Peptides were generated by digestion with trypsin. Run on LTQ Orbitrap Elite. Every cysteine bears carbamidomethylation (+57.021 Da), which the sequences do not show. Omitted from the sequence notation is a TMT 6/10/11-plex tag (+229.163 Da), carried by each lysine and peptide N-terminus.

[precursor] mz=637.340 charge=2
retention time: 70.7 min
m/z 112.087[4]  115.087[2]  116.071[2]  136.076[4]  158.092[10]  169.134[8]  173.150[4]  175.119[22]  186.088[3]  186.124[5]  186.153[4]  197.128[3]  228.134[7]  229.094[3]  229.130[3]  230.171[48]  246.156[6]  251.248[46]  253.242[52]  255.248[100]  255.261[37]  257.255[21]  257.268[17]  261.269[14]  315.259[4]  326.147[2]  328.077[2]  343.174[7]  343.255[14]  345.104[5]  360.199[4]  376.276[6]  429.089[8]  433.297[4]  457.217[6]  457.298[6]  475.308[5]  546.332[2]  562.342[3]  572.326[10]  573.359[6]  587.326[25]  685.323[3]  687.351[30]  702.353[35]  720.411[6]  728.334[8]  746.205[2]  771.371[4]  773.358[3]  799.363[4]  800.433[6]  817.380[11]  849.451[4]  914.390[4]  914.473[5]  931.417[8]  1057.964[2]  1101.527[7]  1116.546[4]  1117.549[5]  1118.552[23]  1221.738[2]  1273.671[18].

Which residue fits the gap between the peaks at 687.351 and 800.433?
That is a gap of 113.082, so it matches leucine or isoleucine (L/I) (residue mass 113.084).

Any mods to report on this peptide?
Yes. To report: deamidation on N3.

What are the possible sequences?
{"LNN(deam)DLNNAR": 0.99}

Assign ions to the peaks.
112.087: imm. R-NH3, 158.092: y1-NH3, 175.119: y1, 229.130: y2-NH3, 230.171: cleaved tag, 246.156: y2, 315.259: a1, 343.174: y3-NH3, 343.255: b1, 345.104: NN(deam)D internal, 360.199: y3, 457.217: y4-NH3, 457.298: b2, 572.326: b3, 587.326: y5, 685.323: y6-NH3, 687.351: b4, 702.353: y6, 799.363: y7-H2O, 800.433: b5, 817.380: y7, 914.390: y8-NH3, 914.473: b6, 931.417: y8, 1273.671: precursor

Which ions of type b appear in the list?
b1, b2, b3, b4, b5 and b6.

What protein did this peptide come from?
Apolipoprotein A-I-like (A0A3Q2G1M8), residues 107 to 115.

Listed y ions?
y1, y2, y3, y5, y6, y7 and y8.

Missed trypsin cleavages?
Zero.